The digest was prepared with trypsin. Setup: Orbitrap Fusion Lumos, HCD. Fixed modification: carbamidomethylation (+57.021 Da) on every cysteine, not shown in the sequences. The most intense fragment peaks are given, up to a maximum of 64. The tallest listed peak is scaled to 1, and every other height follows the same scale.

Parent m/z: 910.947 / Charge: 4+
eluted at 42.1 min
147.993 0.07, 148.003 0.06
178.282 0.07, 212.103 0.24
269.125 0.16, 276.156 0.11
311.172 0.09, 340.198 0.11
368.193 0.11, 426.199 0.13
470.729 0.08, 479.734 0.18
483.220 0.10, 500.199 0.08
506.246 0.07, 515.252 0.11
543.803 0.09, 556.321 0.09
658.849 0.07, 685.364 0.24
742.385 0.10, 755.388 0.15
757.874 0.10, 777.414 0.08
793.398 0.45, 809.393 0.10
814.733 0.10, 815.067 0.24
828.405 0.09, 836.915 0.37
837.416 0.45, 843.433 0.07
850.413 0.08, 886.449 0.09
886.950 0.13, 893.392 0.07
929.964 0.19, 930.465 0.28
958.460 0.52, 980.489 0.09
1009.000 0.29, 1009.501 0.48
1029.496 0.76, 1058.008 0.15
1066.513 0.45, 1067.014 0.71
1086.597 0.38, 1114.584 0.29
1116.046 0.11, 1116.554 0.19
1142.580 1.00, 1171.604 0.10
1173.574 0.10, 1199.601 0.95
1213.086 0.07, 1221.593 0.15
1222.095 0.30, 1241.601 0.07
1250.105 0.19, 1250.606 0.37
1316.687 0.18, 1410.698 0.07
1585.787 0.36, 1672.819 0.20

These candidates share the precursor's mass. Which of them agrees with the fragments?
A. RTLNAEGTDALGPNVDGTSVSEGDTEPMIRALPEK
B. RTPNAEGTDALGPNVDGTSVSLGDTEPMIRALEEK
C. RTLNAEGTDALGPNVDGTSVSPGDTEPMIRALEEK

Answer: C

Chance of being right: 0.99
What each peak is: 212.103 is int(PN); 269.125 is int(GPN); 276.156 is y2; 311.172 is int(PNV); 368.193 is int(GPNV); 426.199 is int(PNVD); 470.729 is b9-18^2+; 479.734 is b9^2+; 483.220 is int(PNVDG); 500.199 is int(PGDTE); 506.246 is b10-18^2+; 515.252 is b10^2+; 543.803 is y9^2+; 556.321 is b5; 658.849 is y11^2+; 685.364 is b6; 742.385 is b7; 755.388 is b15^2+; 793.398 is y14^2+; 814.733 is y23^3+; 815.067 is y23^3+ iso1; 828.405 is y15-17^2+; 836.915 is y15^2+; 837.416 is y15^2+ iso1; 843.433 is b8; 886.449 is y16^2+; 886.950 is y16^2+ iso1; 929.964 is y17^2+; 930.465 is a9; 958.460 is b9; 980.489 is y18^2+; 1009.000 is y19^2+; 1009.501 is y19^2+ iso1; 1029.496 is b10; 1058.008 is y20-17^2+; 1066.513 is y20^2+; 1067.014 is y20^2+ iso1; 1086.597 is y9; 1114.584 is a11; 1116.046 is y21^2+; 1116.554 is y21^2+ iso1; 1142.580 is b11; 1171.604 is a12; 1199.601 is b12; 1213.086 is y23-17^2+; 1221.593 is y23^2+; 1222.095 is y23^2+ iso1; 1241.601 is y24-17^2+; 1250.105 is y24^2+; 1250.606 is y24^2+ iso1; 1316.687 is y11; 1410.698 is b14; 1585.787 is y14; 1672.819 is y15